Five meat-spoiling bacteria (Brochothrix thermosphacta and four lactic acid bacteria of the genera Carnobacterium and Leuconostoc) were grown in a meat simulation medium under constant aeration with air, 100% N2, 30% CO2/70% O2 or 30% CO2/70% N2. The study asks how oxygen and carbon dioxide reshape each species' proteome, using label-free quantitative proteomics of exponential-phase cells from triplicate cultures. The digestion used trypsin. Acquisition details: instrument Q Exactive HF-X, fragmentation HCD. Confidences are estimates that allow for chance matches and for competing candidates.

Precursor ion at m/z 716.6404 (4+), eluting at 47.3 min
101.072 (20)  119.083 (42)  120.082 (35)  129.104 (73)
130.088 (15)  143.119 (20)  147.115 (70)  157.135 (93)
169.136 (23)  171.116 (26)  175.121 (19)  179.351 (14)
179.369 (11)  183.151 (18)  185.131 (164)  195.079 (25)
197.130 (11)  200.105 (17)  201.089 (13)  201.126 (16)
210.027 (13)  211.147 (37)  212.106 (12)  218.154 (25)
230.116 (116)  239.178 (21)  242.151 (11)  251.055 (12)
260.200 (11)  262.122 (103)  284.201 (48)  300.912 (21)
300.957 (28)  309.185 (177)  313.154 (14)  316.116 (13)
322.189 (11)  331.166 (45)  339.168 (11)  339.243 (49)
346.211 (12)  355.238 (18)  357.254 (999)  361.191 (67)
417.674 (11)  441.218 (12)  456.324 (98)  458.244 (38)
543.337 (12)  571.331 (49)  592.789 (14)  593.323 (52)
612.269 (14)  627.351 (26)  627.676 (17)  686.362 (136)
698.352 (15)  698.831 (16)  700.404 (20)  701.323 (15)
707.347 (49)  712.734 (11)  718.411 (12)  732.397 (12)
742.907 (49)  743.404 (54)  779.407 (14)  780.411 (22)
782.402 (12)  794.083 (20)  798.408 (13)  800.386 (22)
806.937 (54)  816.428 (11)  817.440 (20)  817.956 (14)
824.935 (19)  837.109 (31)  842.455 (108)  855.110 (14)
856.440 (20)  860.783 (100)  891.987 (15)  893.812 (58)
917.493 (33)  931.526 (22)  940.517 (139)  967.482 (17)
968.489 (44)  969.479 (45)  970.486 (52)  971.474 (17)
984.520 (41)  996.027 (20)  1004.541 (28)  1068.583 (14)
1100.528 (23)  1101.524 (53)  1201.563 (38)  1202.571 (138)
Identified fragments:
147.115  y1 +K
218.154  y2 +A
346.211  y4 +GA
593.323  y12^2
686.362  y13^2 +W
742.907  y14^2 +I
806.937  y15^2 +Q
842.455  y16^2 +A
891.987  y17^2 +V
940.517  y18^2 +P
627.351  y18^3
1004.541  y19^2 +Q
1068.583  y20^2 +K
712.734  y20^3
794.083  y22^3 +DE
837.109  y23^3 +E
860.783  y24^3 +A
893.812  y25^3 +V
917.493  y26^3 +A
185.131  b2 +LA
284.201  b3 +V
355.238  b4 +A
856.440  b8
984.520  b9 +Q
816.428  b22^3
129.104  y1-H2O
130.088  y1-NH3
201.126  y2-NH3
931.526  y18-H2O^2
996.027  y19-NH3^2
967.482  b9-NH3
157.135  a2
200.105  int. AGA
242.151  int. AVA
316.116  int. AED
101.072  Imm-Q
743.404  y14^2 M+1
Best match: LAVAEDEKQPVAQIWGSRPEEIAGAAK
How sure: 99%
Could also be: -
Modified residues: none | Molecular formula: C126H203N35O41 | Cleavages seen: 18 of 26 | Protein's organism: Leuconostoc gelidum | Precursor neutral mass: 2862.532 Da | Residues whose order the peaks leave open: D6-E7, G16-I22, G24-A25